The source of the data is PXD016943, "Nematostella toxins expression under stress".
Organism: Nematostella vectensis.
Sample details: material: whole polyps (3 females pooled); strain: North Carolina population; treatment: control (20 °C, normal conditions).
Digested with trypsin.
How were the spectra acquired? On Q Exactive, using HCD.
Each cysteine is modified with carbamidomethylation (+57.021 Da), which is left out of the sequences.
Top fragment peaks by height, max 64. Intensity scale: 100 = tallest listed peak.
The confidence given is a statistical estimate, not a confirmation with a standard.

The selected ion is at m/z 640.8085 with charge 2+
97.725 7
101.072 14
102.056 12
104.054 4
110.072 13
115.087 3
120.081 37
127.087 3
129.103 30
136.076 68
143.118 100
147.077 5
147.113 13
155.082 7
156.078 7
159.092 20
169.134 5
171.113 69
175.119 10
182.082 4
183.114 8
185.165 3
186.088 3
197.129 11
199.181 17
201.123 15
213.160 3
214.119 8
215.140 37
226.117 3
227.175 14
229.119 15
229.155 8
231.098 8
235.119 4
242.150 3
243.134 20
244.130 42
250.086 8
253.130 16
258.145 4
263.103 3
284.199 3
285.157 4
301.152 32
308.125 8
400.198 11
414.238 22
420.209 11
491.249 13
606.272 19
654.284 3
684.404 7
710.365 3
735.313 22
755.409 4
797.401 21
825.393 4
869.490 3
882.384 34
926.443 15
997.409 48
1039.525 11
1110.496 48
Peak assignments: {"147.113": "y1", "420.209": "y4", "491.249": "y5", "606.272": "y6", "735.313": "y7", "882.384": "y8", "997.409": "y9", "1110.496": "y10", "171.113": "b2", "284.199": "b3", "129.103": "y1-H2O", "258.145": "y2-H2O", "143.118": "a2", "185.165": "internal VL-CO", "201.123": "internal LD-CO", "213.160": "internal VL", "229.119": "internal LD", "263.103": "internal DF", "102.056": "imm E", "120.081": "imm F"}
Proposed peptide: AVLDFEDASGEK [99%]
Modifications: none
Elemental formula: C55H85N13O22
Monoisotopic mass: 1279.5932 Da
Precursor error: +7.2 ppm
Intensity explained: 49%
Protein: Major vault protein (NEMVEDRAFT_v1g190506, A7SJL4)
Observed mass: 1279.602 Da